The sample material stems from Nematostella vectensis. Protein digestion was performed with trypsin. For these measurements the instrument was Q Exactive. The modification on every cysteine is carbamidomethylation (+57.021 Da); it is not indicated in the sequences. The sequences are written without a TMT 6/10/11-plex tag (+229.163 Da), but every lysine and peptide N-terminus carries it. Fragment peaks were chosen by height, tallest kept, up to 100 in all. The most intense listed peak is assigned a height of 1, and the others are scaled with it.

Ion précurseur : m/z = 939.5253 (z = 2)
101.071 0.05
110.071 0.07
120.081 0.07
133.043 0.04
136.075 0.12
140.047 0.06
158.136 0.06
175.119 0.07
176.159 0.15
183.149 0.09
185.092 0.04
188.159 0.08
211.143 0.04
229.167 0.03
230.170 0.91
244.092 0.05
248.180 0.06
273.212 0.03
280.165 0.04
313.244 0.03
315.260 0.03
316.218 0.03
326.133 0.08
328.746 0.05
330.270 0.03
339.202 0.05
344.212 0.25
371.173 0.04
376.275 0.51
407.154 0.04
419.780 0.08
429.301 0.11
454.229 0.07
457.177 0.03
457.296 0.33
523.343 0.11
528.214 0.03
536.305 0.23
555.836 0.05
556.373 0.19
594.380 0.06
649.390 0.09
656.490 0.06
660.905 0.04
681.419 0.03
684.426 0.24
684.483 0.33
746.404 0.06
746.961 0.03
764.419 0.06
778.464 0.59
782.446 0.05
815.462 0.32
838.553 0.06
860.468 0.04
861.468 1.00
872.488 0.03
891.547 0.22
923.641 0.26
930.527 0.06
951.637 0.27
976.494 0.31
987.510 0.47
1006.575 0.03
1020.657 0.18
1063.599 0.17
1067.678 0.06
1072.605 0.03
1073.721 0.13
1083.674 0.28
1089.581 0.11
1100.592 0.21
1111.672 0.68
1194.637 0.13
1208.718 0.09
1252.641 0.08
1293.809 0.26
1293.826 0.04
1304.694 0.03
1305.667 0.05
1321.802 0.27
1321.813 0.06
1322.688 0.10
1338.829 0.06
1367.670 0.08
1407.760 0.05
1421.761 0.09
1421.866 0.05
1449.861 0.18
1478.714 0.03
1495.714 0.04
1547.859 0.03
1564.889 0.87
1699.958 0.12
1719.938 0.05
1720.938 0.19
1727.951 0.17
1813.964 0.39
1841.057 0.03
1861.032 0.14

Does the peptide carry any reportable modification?
No modification to report.

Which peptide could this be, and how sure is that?
1. NLVQMGDIPSAFK	probable, 90%

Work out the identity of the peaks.
- y1, 376.275
- y2, 523.343
- y3, 594.380
- y4, 681.419
- y5, 778.464
- y6, 891.547
- y7, 1006.575
- y8, 1063.599
- y9, 1194.637
- y10, 1322.688
- y11, 1421.761
- b1, 344.212
- b2, 457.296
- b4, 684.426
- b5, 815.462
- b6, 872.488
- b7, 987.510
- b8, 1100.592
- y10-H2O, 1304.694
- y10-NH3, 1305.667
- a1, 316.218
- a2, 429.301
- a8, 1072.605
- precursor-H2O(2+), 930.527
- imm. Q, 101.071
- imm. F, 120.081
- whole tag, 230.170

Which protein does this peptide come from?
Amino acid transporter (NEMVEDRAFT_v1g230013, A7SED2), residues 201 to 213.

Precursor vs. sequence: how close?
The mass error is -6.7 ppm, as the calculated m/z is 939.5316.

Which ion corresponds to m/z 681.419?
It is y4 at m/z 681.419: the last 4 residues (SAFK), charge 1+.